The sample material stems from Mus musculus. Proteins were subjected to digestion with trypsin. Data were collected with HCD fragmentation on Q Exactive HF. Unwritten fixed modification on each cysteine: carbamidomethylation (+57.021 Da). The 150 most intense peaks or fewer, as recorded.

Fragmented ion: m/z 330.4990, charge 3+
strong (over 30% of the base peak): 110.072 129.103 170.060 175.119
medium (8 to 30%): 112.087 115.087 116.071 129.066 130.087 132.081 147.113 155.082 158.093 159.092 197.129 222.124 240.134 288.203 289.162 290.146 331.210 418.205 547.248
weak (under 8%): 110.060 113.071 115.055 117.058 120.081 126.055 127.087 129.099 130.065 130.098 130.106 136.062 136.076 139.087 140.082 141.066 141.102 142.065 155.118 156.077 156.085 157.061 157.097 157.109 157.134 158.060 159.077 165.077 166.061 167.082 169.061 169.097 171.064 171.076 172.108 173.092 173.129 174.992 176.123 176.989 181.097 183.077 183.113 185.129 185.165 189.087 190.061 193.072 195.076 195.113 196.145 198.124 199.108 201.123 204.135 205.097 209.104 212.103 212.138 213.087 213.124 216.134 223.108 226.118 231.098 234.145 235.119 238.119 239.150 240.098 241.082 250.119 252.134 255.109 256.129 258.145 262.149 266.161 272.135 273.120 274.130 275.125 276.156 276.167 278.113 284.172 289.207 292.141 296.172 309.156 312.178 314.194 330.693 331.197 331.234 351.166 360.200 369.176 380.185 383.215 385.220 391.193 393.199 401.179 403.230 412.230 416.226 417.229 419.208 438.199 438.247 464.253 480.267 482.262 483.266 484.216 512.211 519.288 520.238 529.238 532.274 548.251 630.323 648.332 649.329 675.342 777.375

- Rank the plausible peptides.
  {"WQKEQDR": "secure"}

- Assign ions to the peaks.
  112.087 (imm R-NH3), 157.109 (y1-H2O), 158.093 (y1-NH3), 159.092 (imm W), 175.119 (y1), 176.123 (y1 13C), 222.124 (b3^2), 272.135 (y2-H2O), 273.120 (y2-NH3), 274.130 (y4^2), 290.146 (y2), 393.199 (y6-H2O^2), 401.179 (y3-NH3), 418.205 (y3), 419.208 (y3 13C), 529.238 (y4-H2O), 547.248 (y4), 548.251 (y4 13C), 675.342 (y5)

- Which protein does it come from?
  LIM domain only 7 (Lmo7, A0AAQ4VMW3), residues 1245 to 1251.